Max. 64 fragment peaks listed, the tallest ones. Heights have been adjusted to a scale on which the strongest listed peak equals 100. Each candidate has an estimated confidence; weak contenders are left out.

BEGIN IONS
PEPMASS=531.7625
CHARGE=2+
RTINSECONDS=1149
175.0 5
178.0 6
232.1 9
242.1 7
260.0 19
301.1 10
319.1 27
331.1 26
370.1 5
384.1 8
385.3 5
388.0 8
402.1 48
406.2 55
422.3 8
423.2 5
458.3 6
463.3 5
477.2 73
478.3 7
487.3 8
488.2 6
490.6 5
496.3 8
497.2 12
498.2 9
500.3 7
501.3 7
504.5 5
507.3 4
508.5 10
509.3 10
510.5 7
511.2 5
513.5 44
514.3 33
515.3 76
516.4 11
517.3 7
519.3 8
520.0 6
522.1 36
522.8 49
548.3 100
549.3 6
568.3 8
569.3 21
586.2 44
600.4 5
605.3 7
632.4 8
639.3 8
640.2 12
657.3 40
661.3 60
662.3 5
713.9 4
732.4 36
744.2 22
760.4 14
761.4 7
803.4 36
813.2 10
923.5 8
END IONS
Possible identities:
#1 (cam)-SDAALAASSGR (55%)
#2 SD(cam)AALAASSGR (15%)
#3 other (30%)
Same sequence; the site is what is uncertain.
Labelled peaks under the best match: 175.0 y(1); 319.1 y(3); 406.2 y(4); 477.2 y(5); 548.3 y(6); 661.3 y(7); 732.4 y(8); 803.4 y(9); 260.0 b(2); 331.1 b(3); 402.1 b(4); 515.3 b(5); 586.2 b(6); 657.3 b(7); 744.2 b(8); 301.1 y(3)-H2O; 242.1 b(2)-H2O; 384.1 b(4)-H2O; 497.2 b(5)-H2O; 568.3 b(6)-H2O; 639.3 b(7)-H2O; 813.2 b(9)-H2O; 232.1 y(2) or a(2); 522.8 prec-H2O++; 478.3 y(5) iso1; 516.4 b(5) iso1; 549.3 y(6) iso1; 662.3 y(7) iso1

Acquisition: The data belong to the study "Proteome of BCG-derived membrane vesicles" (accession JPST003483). Sample species: Mycobacterium tuberculosis variant bovis BCG. Sample conditions: strain: BCG; material: membrane vesicles; extract: SDS-PAGE in-gel tryptic digest. Protein digestion was performed with trypsin. The instrument used was LTQ Orbitrap Velos Pro. Fragments were measured at unit resolution, so match them within 0.5 m/z.